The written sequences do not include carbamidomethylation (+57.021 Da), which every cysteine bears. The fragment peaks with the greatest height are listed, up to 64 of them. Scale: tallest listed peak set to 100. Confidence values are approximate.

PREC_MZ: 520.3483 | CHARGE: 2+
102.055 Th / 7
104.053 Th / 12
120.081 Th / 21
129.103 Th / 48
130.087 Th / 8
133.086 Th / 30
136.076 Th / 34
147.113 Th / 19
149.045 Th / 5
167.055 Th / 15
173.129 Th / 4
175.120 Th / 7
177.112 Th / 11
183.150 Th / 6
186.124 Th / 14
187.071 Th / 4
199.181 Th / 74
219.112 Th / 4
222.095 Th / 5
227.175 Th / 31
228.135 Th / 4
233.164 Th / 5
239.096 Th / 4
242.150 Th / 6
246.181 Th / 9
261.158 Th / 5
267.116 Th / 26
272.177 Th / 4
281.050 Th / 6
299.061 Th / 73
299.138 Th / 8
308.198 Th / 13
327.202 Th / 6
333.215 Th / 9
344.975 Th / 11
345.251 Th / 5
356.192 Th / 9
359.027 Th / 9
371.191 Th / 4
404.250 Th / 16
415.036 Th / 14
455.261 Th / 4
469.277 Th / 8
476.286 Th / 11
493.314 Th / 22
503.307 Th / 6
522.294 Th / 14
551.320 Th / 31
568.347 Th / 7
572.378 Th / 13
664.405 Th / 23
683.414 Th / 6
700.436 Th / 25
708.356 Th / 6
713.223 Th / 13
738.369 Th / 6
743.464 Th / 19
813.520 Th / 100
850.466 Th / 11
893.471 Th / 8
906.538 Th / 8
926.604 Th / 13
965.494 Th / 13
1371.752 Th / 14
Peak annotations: y1 (147.113); y2 (246.181); y3 (345.251); y5 (572.378); y6 (700.436); y7 (813.520); y8 (926.604); b2 (227.175); y1-H2O (129.103); y1-NH3 (130.087); y6-NH3 (683.414); a2 (199.181); internal NLV (327.202); internal IQN (356.192); internal QNLV (455.261); internal IIQN (469.277)
Possible sequences:
- IIIQNLVVK (confidence 0.99)
Calculated monoisotopic mass: 1038.6801 Da | Protein: Translation initiation factor, putative (Tb05.26K5.1010, Q57ZT3) | Taxon: Trypanosoma brucei | Residues the ladder does not order: N5-L6

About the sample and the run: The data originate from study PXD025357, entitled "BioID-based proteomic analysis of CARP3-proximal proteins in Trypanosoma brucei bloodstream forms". The sample was taken from Trypanosoma brucei. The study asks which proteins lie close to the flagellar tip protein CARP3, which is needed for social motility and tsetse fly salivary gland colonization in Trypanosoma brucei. Conditions of this sample: material: cells; time: bloodstream form. Peptides were produced with trypsin as the protease. These spectra were measured on Q Exactive. Fragment peaks have been charge-reduced to 1+ wherever their charge could be determined.